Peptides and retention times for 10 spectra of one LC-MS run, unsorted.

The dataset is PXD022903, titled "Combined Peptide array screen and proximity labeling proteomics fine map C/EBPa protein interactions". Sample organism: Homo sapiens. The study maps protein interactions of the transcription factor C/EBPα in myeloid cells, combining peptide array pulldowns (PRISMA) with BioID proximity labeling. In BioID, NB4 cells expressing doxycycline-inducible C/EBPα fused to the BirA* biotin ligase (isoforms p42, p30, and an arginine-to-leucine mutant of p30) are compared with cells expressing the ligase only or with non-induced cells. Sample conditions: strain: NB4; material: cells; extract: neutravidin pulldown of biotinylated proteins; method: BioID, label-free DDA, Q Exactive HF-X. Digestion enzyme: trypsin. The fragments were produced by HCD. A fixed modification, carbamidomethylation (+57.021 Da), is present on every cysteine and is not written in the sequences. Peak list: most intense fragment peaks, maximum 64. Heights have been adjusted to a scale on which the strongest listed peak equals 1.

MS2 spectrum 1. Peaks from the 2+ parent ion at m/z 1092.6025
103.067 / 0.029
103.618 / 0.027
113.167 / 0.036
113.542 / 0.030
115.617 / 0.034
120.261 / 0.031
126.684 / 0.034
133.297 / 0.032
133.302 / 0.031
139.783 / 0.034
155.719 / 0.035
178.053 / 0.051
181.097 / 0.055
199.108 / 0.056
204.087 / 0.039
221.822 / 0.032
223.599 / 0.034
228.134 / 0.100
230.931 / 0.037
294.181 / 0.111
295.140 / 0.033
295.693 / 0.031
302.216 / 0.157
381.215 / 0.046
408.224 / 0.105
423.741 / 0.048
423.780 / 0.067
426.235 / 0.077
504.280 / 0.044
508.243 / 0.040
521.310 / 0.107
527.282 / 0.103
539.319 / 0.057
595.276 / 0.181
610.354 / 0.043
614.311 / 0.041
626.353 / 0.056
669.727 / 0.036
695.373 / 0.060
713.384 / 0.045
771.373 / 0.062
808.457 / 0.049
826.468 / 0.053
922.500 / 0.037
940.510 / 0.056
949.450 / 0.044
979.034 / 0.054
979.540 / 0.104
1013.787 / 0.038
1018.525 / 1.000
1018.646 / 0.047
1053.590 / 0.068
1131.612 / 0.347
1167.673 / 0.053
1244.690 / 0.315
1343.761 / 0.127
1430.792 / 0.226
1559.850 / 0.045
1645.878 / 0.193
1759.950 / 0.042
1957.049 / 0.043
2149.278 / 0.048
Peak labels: PT-H2O internal = 181.097 | PT internal = 199.108 | b2 = 228.134 | b4-H2O = 408.224 | b4 = 426.235 | y4 = 508.243 | b5-H2O = 521.310 | PTLSQ internal = 527.282 | b5 = 539.319 | y5 = 595.276 | PTLSQS internal = 614.311 | b6 = 626.353 | b9-H2O = 922.500 | b9 = 940.510 | y19++ = 979.034 | y19++ isotope = 979.540 | y10 = 1018.525 | b10 = 1053.590 | y11 = 1131.612 | y12 = 1244.690 | y13 = 1343.761 | y14 = 1430.792 | y16 = 1645.878
Best candidate: LNPTLSQSVILPGGLVSMETK (0.99)
Eluted at 89.9 min

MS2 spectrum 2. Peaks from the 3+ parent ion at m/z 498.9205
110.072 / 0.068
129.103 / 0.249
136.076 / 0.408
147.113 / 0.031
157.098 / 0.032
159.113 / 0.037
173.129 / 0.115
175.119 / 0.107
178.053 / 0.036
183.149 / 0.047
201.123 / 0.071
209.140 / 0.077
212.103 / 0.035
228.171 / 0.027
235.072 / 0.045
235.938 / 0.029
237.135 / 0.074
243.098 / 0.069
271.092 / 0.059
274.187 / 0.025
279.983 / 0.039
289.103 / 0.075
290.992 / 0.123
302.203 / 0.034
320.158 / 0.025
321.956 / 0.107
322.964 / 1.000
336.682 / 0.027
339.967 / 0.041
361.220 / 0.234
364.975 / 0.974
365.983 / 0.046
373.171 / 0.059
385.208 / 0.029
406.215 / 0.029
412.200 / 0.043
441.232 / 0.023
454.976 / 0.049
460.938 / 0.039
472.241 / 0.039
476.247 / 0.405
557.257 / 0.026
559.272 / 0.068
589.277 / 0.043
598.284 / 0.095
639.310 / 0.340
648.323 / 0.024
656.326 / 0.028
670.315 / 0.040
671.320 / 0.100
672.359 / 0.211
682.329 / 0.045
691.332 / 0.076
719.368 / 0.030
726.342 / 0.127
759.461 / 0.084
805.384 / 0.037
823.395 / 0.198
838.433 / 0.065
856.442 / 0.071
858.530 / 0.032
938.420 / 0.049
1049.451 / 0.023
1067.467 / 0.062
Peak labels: imm(Y) = 136.076 | a2 = 173.129 | y1 = 175.119 | b2 = 201.123 | VK internal = 228.171 | y2 = 274.187 | y5++ = 320.158 | b6++ = 336.682 | y3 = 361.220 | KED internal = 373.171 | b7++ = 385.208 | y7++ = 412.200 | VKED internal = 472.241 | y4 = 476.247 | y10-H2O++ = 589.277 | y10++ = 598.284 | y5 = 639.310 | b6 = 672.359 | y12-H2O++ = 682.329 | y12++ = 691.332 | y6 = 726.342 | y7-H2O = 805.384 | y7 = 823.395 | b8-H2O = 838.433 | b8 = 856.442 | y8 = 938.420 | y9-H2O = 1049.451 | y9 = 1067.467
Best candidate: LSVKEDPSYDSVR (0.99)
Eluted at 35.0 min

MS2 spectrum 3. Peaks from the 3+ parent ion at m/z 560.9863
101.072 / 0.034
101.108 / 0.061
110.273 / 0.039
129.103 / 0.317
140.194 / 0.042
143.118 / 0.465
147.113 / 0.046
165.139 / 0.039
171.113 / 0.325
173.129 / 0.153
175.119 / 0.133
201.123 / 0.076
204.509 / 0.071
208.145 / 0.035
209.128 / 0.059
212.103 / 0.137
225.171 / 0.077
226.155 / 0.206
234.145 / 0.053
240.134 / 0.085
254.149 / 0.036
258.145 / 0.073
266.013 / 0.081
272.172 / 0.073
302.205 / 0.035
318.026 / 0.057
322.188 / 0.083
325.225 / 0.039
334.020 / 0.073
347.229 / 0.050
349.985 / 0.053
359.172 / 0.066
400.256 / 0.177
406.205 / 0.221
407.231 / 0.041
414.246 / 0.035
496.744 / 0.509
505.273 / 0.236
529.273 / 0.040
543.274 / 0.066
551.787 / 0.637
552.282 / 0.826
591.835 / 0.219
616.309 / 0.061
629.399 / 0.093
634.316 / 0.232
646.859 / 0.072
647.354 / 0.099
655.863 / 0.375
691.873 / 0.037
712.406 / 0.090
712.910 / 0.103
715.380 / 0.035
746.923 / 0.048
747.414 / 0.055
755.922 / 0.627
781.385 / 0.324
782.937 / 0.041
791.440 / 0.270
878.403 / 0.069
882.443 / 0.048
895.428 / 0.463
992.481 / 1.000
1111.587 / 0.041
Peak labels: imm(Q) = 101.072 | imm(K) = 101.108 | y1-H2O = 129.103 | a2 = 143.118 | y1 = 147.113 | b2 = 171.113 | b3-H2O = 240.134 | PGV internal = 254.149 | b3 = 258.145 | y4 = 400.256 | y11++ = 591.835 | y6 = 629.399 | y12-H2O++ = 646.859 | y12-NH3++ = 647.354 | y12++ = 655.863 | b7 = 712.406 | y14-H2O++ = 746.923 | y14-NH3++ = 747.414 | y14++ = 755.922 | y15++ = 791.440
Best candidate: VASIQGRPQDTKPGVK (0.99)
Likely co-fragmented peptide: KPNFEVGSSR, 2+, precursor 560.79. Ions: y1 = 175.119 | b2 = 226.155 | y4 = 406.205 | y5 = 505.273 | b5 = 616.309 | y6 = 634.316 | b6 = 715.380 | y7 = 781.385 | y8 = 895.428 | y9 = 992.481
Eluted at 16.9 min

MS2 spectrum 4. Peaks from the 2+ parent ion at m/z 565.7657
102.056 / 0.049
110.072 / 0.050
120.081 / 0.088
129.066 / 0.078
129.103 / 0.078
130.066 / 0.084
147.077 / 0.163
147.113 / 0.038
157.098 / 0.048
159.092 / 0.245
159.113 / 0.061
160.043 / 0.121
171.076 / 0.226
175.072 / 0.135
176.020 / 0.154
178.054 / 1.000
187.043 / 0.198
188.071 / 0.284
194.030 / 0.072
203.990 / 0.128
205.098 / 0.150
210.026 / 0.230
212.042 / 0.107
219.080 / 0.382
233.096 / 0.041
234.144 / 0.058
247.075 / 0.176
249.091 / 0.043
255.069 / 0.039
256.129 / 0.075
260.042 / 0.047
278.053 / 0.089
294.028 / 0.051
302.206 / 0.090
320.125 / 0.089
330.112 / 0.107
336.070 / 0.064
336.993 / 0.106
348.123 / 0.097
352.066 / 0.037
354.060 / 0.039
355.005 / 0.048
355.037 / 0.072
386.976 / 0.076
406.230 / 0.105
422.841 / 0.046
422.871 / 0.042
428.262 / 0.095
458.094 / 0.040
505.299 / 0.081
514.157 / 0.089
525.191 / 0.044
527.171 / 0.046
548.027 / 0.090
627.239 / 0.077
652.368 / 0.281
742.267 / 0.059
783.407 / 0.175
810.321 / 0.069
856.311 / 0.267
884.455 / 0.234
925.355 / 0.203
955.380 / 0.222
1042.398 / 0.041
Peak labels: imm(F) = 120.081 | y1-H2O = 129.103 | y1 = 147.113 | a2 = 219.080 | y2 = 234.144 | b2 = 247.075 | a3 = 320.125 | b3-H2O = 330.112 | b3 = 348.123 | y4 = 406.230 | y5 = 505.299 | y6 = 652.368 | y7 = 783.407 | y8 = 884.455
Best candidate: DMTMFVTASK (0.99)
Eluted at 67.3 min

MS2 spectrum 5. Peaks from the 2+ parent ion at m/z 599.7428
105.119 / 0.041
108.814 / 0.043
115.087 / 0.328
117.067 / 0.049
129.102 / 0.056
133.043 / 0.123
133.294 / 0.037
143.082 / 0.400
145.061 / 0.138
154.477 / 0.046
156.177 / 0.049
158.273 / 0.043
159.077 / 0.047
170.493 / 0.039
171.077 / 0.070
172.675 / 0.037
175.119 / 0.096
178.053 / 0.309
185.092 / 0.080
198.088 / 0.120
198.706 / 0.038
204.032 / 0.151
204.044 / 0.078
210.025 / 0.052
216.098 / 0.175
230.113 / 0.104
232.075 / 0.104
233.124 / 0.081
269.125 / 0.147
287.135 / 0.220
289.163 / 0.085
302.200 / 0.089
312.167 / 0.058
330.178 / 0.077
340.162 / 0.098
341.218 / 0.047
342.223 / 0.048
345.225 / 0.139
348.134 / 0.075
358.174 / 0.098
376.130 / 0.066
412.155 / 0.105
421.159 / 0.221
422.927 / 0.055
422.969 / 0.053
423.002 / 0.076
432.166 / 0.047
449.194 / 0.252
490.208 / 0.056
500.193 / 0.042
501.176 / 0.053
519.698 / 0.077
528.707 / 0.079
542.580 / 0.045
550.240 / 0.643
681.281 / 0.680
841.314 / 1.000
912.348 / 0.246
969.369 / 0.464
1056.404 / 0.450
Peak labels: a2 = 115.087 | SG-CO internal = 117.067 | imm(C(cam)) = 133.043 | b2 = 143.082 | SG internal = 145.061 | AS internal = 159.077 | y1 = 175.119 | ASG-H2O internal = 198.088 | ASG internal = 216.098 | b3 = 230.113 | AC internal = 232.075 | b4-H2O = 269.125 | b4 = 287.135 | y2 = 289.163 | a5 = 330.178 | b5-H2O = 340.162 | b5 = 358.174 | TCN internal = 376.130 | y6-H2O++ = 412.155 | y6++ = 421.159 | y3-NH3 = 432.166 | y3 = 449.194 | b6-H2O = 500.193 | y9-H2O++ = 519.698 | y9++ = 528.707 | y4 = 550.240 | y5 = 681.281 | y6 = 841.314 | y7 = 912.348 | y8 = 969.369 | y9 = 1056.404
Best candidate: AASGACMTCNR (0.99)
Eluted at 10.5 min

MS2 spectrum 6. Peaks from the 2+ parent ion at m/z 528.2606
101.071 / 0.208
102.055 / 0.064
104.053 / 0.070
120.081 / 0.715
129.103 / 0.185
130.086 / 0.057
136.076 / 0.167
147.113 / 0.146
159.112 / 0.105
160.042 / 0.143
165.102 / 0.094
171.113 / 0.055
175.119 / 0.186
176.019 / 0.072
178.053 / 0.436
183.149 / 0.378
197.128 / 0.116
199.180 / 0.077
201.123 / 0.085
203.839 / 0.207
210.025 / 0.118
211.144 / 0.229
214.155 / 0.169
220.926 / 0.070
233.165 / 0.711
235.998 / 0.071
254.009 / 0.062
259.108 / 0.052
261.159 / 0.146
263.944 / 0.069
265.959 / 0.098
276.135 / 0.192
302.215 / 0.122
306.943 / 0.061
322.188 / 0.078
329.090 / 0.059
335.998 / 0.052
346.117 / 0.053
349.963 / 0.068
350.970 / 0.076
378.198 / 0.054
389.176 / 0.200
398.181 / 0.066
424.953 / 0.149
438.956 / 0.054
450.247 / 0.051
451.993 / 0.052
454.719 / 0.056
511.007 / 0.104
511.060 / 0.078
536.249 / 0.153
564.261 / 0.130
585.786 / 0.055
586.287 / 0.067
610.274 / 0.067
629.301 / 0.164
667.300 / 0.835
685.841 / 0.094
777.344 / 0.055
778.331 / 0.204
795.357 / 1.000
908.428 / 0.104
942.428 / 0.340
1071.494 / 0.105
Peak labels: imm(Q) = 101.071 | imm(F) = 120.081 | y1 = 175.119 | a2 = 233.165 | b2 = 261.159 | FQ internal = 276.135 | y2 = 322.188 | QGC internal = 346.117 | y6++ = 398.181 | y3 = 450.247 | y4 = 610.274 | y5 = 667.300 | y6-NH3 = 778.331 | y6 = 795.357 | y7 = 942.428
Best candidate: IFQGCQFR (0.99)
Eluted at 37.9 min

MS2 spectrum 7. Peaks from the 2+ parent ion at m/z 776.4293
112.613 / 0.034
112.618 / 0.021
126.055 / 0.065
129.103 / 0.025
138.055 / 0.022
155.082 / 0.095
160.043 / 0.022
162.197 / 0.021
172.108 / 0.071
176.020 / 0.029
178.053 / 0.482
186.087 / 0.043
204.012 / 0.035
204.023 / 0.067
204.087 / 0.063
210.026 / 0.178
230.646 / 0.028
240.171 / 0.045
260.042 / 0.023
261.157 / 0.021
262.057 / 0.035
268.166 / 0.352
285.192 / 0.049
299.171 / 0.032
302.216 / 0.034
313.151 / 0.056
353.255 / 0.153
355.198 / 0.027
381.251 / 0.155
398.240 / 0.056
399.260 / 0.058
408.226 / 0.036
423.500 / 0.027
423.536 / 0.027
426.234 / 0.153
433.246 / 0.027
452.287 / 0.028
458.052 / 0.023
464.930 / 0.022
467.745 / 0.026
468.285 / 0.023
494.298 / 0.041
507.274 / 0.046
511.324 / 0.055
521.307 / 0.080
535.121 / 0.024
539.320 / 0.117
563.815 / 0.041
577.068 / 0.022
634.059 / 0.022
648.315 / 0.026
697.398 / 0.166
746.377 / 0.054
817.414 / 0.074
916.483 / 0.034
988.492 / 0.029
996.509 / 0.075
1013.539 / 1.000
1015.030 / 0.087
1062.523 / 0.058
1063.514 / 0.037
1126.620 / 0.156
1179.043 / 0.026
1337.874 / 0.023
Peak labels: y1-H2O = 129.103 | PG internal = 155.082 | AN internal = 186.087 | y2 = 261.157 | PGL internal = 268.166 | b4 = 313.151 | SPGL internal = 355.198 | PGLL internal = 381.251 | a5 = 398.240 | b5-H2O = 408.226 | b5 = 426.234 | y10++ = 507.274 | a6 = 511.324 | b6-H2O = 521.307 | b6 = 539.320 | y11++ = 563.815 | y14++ = 697.398 | y7 = 746.377 | y8 = 817.414 | y9 = 916.483 | y10-NH3 = 996.509 | y10 = 1013.539 | y11 = 1126.620
Best candidate: ASPGLLPVANGNSLNK (0.99)
Eluted at 58.6 min

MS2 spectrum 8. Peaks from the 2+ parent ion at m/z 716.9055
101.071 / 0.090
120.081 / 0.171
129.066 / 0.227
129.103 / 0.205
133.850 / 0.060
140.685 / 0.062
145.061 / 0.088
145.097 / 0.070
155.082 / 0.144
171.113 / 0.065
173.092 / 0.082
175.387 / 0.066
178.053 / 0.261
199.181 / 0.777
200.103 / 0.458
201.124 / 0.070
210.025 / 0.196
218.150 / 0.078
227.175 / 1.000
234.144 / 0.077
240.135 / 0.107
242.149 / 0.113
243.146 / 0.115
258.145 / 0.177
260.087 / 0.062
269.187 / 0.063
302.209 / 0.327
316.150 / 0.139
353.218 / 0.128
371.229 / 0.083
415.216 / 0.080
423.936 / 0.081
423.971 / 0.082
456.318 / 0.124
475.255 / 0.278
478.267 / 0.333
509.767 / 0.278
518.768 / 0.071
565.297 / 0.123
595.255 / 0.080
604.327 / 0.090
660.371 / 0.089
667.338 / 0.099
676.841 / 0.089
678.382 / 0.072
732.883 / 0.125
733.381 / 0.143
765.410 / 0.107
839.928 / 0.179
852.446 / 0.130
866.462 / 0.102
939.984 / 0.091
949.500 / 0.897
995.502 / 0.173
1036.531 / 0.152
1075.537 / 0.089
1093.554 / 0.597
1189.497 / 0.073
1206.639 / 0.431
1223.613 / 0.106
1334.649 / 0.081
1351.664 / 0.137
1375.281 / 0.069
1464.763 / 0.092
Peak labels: imm(F) = 120.081 | y1-H2O = 129.103 | GS internal = 145.061 | LG internal = 171.113 | a2 = 199.181 | SL internal = 201.124 | b2 = 227.175 | y2 = 234.144 | LGS-H2O internal = 240.135 | LGS internal = 258.145 | LLGS internal = 371.229 | y9++ = 475.255 | y4 = 478.267 | y10-H2O++ = 509.767 | y10++ = 518.768 | y5 = 565.297 | y13++ = 660.371 | y6 = 678.382 | y7 = 765.410 | y8 = 852.446 | y9 = 949.500 | y10 = 1036.531 | y11-H2O = 1075.537 | y11 = 1093.554 | y12 = 1206.639
Best candidate: LLLGSPSSLSPFSK (0.99)
Likely co-fragmented peptide: AGAASLDVIQEVEYVKEEAK, 3+, precursor 717.04. Ions: b2 = 129.066 | b3 = 200.103 | y2 = 218.150 | y5 = 604.327 | y7 = 866.462 | y8 = 995.502 | y10 = 1223.613 | y12 = 1464.763
Eluted at 83.1 min

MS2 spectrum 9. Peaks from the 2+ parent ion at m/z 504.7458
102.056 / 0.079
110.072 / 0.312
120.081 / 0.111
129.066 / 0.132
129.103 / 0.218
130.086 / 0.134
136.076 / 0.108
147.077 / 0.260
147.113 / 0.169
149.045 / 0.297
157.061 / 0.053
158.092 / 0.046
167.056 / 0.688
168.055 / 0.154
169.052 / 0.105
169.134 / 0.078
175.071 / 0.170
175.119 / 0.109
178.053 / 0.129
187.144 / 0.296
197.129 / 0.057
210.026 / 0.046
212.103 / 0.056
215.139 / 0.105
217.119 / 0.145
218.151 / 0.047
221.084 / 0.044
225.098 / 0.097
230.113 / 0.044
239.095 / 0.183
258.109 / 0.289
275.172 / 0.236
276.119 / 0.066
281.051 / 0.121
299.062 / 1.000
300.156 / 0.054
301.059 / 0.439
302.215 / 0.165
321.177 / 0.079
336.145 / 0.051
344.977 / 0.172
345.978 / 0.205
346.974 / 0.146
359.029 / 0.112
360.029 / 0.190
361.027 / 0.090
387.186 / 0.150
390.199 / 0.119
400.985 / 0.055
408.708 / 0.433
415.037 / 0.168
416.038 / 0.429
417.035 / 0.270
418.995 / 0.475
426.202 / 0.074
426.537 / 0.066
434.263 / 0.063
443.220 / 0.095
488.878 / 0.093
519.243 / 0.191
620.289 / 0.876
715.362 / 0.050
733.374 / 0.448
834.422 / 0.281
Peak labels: imm(E) = 102.056 | y1-H2O = 129.103 | y1-NH3 = 130.086 | a2 = 147.077 | y1 = 147.113 | b2-H2O = 157.061 | b2 = 175.071 | y2 = 218.151 | b3-H2O = 258.109 | y3 = 275.172 | b3 = 276.119 | y4 = 390.199 | y8-H2O++ = 408.708 | y5 = 519.243 | y6 = 620.289 | y7-H2O = 715.362 | y7 = 733.374 | y8 = 834.422
Best candidate: SSTLTEDGAK (0.99)
Eluted at 11.7 min

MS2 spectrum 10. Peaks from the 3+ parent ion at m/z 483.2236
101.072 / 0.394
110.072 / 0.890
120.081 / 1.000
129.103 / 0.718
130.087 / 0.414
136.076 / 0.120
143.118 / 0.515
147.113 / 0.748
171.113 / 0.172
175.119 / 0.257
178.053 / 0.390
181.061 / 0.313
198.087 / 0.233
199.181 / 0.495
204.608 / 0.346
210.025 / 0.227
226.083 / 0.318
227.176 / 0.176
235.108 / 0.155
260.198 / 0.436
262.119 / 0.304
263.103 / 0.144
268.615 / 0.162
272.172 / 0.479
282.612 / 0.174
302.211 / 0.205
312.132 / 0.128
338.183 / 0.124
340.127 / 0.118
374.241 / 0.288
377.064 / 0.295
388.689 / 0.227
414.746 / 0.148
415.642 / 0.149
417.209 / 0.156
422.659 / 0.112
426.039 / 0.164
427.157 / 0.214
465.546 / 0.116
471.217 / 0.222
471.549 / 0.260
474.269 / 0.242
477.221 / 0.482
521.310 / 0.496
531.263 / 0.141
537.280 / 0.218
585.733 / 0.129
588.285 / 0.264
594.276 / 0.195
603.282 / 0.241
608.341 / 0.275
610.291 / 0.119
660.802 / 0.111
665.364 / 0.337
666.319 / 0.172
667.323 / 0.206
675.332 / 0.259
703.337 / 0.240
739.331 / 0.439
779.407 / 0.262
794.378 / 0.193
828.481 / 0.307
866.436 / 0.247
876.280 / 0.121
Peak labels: a1 = 101.072 | imm(H) = 110.072 | imm(F) = 120.081 | y1-H2O = 129.103 | y1-NH3 = 130.087 | y1 = 147.113 | b2-NH3 = 226.083 | SF internal = 235.108 | y2 = 260.198 | FN internal = 262.119 | b5-H2O++ = 282.612 | b3-H2O = 312.132 | SDH internal = 340.127 | y3 = 374.241 | b4-H2O = 427.157 | p-H2O+++ = 477.221 | y4 = 521.310 | b11-H2O++ = 585.733 | y11-H2O++ = 594.276 | y11++ = 603.282 | y5 = 608.341 | y6 = 665.364 | y7 = 779.407 | y8 = 866.436
Best candidate: QNSDHSNGSFNLK (0.99)
Eluted at 18.4 min